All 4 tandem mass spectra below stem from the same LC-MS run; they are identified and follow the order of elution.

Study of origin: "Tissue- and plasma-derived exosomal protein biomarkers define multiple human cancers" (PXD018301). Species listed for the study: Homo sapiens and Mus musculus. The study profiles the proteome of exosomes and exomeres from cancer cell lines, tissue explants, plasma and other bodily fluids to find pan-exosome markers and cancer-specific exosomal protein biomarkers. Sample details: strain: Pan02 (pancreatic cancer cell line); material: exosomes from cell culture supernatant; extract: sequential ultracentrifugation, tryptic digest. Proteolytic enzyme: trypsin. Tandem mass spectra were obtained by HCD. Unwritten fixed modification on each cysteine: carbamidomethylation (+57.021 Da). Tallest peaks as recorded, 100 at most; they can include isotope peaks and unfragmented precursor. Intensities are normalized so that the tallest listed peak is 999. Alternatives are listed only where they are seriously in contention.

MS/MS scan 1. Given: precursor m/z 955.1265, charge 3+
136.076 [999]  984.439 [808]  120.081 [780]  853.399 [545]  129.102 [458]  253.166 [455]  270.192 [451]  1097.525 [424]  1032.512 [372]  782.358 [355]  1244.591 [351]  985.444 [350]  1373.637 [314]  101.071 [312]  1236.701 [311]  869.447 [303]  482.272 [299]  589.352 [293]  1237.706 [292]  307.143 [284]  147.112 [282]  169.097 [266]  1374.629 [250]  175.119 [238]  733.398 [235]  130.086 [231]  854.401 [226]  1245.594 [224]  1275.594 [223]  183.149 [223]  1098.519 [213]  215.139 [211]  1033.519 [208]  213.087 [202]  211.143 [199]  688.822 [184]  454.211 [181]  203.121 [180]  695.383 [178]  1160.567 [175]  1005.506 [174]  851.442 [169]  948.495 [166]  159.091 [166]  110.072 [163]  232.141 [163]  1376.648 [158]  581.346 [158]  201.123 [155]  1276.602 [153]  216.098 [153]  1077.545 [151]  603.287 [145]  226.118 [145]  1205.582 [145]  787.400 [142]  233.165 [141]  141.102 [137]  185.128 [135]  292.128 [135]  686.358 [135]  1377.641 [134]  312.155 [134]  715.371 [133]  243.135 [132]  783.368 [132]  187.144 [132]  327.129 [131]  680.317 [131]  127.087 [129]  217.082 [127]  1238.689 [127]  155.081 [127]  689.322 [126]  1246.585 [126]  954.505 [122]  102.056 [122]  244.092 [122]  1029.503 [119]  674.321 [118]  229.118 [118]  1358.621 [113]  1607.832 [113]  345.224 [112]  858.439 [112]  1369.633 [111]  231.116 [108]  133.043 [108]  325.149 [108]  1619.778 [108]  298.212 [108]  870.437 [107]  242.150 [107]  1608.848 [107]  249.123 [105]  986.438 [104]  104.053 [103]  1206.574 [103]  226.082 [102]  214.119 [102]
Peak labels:
147.11 → y1
307.14 → y2
454.21 → y3
782.36 → y6
853.40 → y7
984.44 → y8
1097.53 → y9
1244.59 → y10
1373.64 → y11
270.19 → b2
482.27 → b4
581.35 → b5
695.38 → b6
869.45 → b8
1032.51 → b9
1160.57 → b10
1275.59 → b11
1376.65 → b12
688.82 → b12^2
1358.62 → b23^2
129.10 → y1-H2O
130.09 → y1-NH3
253.17 → b2-NH3
127.09 → b2-NH3^2
175.12 → b3-H2O^2
851.44 → b8-H2O
680.32 → b12-NH3^2
187.14 → int. TL-CO
213.09 → int. PD
214.12 → int. VN
215.14 → int. TL
216.10 → int. QD-CO
217.08 → int. DT
243.14 → int. LE
244.09 → int. QD
292.13 → int. YQ
312.16 → int. PDV
101.07 → immonium Q
102.06 → immonium E
104.05 → immonium M
120.08 → immonium F
133.04 → immonium C(cam)
136.08 → immonium Y
689.32 → b12^2 M+1
783.37 → y6 M+1
854.40 → y7 M+1
985.44 → y8 M+1
1033.52 → b9 M+1
1098.52 → y9 M+1
1245.59 → y10 M+1
1276.60 → b11 M+1
1374.63 → y11 M+1
1377.64 → b12 M+1
Best candidate: LRPDVNSSYQDTLEFLMAGRDFCK as its M+1 isotope - near certain
Modified residues: only the fixed ones
Chemical formula: C124H192N34O40S2
Matched intensity: 66%
Cleavages seen: 18 of 23
Species: Mus musculus
Order taken from the database: L1-R2, P3-D4, G19-D21

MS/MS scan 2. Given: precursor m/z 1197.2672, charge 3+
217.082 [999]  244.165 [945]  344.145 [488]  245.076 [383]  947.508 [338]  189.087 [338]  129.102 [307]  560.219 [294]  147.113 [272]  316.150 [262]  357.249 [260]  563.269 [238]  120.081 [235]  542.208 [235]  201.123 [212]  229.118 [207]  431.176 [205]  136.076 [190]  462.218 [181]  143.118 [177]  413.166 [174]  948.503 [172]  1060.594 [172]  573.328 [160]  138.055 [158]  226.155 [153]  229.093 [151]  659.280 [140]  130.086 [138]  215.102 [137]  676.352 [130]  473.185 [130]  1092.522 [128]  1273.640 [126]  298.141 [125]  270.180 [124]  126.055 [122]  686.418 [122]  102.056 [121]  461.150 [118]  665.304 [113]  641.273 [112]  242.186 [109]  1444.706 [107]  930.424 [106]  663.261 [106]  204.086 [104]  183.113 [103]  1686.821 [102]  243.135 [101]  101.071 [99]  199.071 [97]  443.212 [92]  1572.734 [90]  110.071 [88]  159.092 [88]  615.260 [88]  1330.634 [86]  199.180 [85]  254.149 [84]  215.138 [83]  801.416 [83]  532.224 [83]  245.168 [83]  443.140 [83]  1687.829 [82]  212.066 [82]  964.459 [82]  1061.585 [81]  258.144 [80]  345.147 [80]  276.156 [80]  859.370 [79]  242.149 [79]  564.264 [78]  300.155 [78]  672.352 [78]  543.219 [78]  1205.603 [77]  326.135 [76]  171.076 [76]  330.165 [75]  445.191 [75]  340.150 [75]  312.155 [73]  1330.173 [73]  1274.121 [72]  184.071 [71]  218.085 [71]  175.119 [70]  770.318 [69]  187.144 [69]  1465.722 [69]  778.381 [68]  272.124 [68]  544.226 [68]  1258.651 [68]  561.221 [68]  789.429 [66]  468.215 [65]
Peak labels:
147.11 → y1
244.17 → y2
357.25 → y3
573.33 → y5
1258.65 → y11
1444.71 → y13
217.08 → b2
316.15 → b3
431.18 → b4
560.22 → b5
859.37 → b8
1330.63 → b13
129.10 → y1-H2O
130.09 → y1-NH3
226.16 → y2-H2O
199.07 → b2-H2O
298.14 → b3-H2O
413.17 → b4-H2O
542.21 → b5-H2O
641.27 → b6-H2O
770.32 → b7-H2O
189.09 → a2
532.22 → a5
272.12 → int. EAA
300.16 → int. VEA
312.16 → int. SLE-H2O
326.14 → int. EVD-H2O
330.17 → int. SLE
344.15 → int. EVD
443.21 → int. VDEV
445.19 → int. DITD
473.19 → int. EVDE
102.06 → immonium E
218.09 → b2 M+1
245.17 → y2 M+1
345.15 → int. EVD M+1
561.22 → b5 M+1
Best candidate: SEVDEVEAALSSLEVTLEGGKADNTLEDITDIPK as its M+2 isotope - very likely
Modified residues: none
Chemical formula: C152H251N37O62
Matched intensity: 49%
Cleavages seen: 12 of 33
Species: Mus musculus
Order taken from the database: S1-E2, V6-A8, A9-L13, E14-K21, A22-D23, N24-I29, T30-D31

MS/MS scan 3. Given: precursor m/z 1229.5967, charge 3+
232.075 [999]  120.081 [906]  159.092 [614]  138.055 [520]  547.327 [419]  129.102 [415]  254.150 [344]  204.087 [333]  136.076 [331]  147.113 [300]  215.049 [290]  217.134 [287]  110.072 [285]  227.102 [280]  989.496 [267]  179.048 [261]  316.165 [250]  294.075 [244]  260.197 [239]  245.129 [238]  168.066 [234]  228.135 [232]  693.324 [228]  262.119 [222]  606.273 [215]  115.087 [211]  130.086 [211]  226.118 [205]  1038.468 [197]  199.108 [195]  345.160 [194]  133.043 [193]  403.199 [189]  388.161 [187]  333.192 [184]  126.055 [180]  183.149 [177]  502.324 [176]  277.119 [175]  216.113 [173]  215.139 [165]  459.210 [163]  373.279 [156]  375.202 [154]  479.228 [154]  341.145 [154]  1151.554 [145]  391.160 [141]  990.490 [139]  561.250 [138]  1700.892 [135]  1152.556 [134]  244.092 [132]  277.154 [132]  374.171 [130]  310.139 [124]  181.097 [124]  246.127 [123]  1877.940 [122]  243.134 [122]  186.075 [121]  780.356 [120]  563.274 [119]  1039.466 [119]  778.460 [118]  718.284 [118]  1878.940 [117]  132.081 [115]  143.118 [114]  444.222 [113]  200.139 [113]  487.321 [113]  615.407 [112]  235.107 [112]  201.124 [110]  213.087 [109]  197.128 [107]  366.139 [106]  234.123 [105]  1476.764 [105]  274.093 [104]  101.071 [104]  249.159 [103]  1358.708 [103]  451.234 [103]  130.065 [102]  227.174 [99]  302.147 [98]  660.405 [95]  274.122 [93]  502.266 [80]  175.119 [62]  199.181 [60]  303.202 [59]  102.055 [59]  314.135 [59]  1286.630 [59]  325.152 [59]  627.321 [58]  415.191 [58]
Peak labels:
147.11 → y1
260.20 → y2
373.28 → y3
502.32 → y4
615.41 → y5
778.46 → y6
1877.94 → y15
232.08 → b2
345.16 → b3
606.27 → b5
129.10 → y1-H2O
130.09 → y1-NH3
718.28 → b6-NH3
316.17 → int. PFA
375.20 → int. LNF
391.16 → int. NFE
403.20 → int. SPFA
479.23 → int. FFSP
693.32 → int. PFAYVD
102.06 → immonium E
110.07 → immonium H
120.08 → immonium F
133.04 → immonium C(cam)
136.08 → immonium Y
1878.94 → y15 M+1
Best candidate: ACLNFEFFSPFAYVDPLHCNMAYLYLELLK as its M+1 isotope - very likely
Modified residues: only the fixed ones
Chemical formula: C175H249N37O45S3
Matched intensity: 35%
Cleavages seen: 10 of 29
Order taken from the database: A1-C2, N4-F5, E6-D15, P16-L24

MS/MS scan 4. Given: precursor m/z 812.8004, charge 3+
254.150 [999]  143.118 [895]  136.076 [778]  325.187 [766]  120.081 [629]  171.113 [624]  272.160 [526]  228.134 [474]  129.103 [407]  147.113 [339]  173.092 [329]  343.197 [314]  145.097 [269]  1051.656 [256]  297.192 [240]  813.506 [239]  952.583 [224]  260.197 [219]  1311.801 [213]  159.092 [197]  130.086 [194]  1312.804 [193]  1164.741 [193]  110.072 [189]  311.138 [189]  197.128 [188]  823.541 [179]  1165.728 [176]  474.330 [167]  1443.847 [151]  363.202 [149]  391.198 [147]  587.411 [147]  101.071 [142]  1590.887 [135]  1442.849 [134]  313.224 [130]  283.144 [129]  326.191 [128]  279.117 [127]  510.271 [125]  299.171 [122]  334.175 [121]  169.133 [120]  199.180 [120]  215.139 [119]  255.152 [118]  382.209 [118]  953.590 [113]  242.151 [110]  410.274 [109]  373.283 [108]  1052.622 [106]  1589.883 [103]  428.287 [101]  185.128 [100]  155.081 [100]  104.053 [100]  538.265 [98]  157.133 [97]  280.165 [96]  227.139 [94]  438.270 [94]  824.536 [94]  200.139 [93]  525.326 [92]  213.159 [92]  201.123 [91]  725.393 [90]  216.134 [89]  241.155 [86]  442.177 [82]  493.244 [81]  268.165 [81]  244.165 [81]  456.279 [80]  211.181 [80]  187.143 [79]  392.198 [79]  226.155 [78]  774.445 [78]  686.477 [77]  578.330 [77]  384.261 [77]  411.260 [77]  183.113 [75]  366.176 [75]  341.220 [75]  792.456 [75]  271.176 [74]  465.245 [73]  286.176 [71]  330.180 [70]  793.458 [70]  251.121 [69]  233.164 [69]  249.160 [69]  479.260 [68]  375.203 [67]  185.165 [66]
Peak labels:
147.11 → y1
260.20 → y2
373.28 → y3
187.14 → y3^2
474.33 → y4
587.41 → y5
686.48 → y6
823.54 → y7
952.58 → y8
1051.66 → y9
1164.74 → y10
1311.80 → y11
1442.85 → y12
1589.88 → y13
793.46 → y21^3
171.11 → b2
272.16 → b3
343.20 → b4
456.28 → b5
129.10 → y1-H2O
130.09 → y1-NH3
254.15 → b3-H2O
325.19 → b4-H2O
438.27 → b5-H2O
143.12 → a2
244.17 → a3
428.29 → a5
145.10 → int. TA-CO
155.08 → int. TA-H2O
157.13 → int. AL-CO
173.09 → int. TA
185.13 → int. AL
185.17 → int. LV-CO
197.13 → int. LT-H2O
213.16 → int. LV
215.14 → int. LT
228.13 → int. LGG
242.15 → int. ALG
251.12 → int. FM-CO
268.17 → int. LTA-H2O
279.12 → int. FM
283.14 → int. YF-CO
286.18 → int. LTA
299.17 → int. ALGG
311.14 → int. YF
334.18 → int. GLY
341.22 → int. LGGL
366.18 → int. VEH
391.20 → int. GGLY
392.20 → int. MFL
442.18 → int. YFM
465.25 → int. VEHV
479.26 → int. LVEH
104.05 → immonium M
110.07 → immonium H
120.08 → immonium F
136.08 → immonium Y
255.15 → b3-H2O M+1
326.19 → b4-H2O M+1
953.59 → y8 M+1
1312.80 → y11 M+1
1443.85 → y12 M+1
1590.89 → y13 M+1
Best candidate: GLTALGGLYFMFLVEHVLTLIK as its M+1 isotope - near certain
Modified residues: none
Chemical formula: C118H187N25O28S
Matched intensity: 78%
Cleavages seen: 18 of 21
Order taken from the database: G6-Y9